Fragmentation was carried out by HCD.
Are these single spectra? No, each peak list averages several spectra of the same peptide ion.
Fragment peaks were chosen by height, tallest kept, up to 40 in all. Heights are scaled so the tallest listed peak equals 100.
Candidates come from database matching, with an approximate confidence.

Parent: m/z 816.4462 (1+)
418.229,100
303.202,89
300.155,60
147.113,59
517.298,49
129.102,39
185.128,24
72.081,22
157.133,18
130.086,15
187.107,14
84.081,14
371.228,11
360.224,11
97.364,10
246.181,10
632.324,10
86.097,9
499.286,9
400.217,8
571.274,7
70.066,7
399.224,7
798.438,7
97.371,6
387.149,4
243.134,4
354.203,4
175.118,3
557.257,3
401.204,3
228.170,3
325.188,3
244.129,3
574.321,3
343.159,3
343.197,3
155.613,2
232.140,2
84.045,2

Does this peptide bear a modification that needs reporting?
Reportable modification: yes; deamidation on N5.

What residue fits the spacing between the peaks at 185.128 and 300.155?
They sit 115.027 apart, and that matches aspartate (D) (residue mass 115.027).

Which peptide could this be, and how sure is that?
AIDVN[Deamidated]GVK
Match confidence: very high

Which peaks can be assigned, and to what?
147.113 = y1; 246.181 = y2; 303.202 = y3; 418.229 = y4; 517.298 = y5; 632.324 = y6; 185.128 = b2; 300.155 = b3; 399.224 = b4; 571.274 = b6; 129.102 = y1-H2O; 228.170 = y2-H2O; 400.217 = y4-H2O; 401.204 = y4-NH3; 157.133 = a2; 371.228 = a4; 798.438 = precursor-H2O; 387.149 = DVN[Deamidated]G internal; 72.081 = immonium V; 84.081 = immonium K-NH3; 86.097 = immonium L/I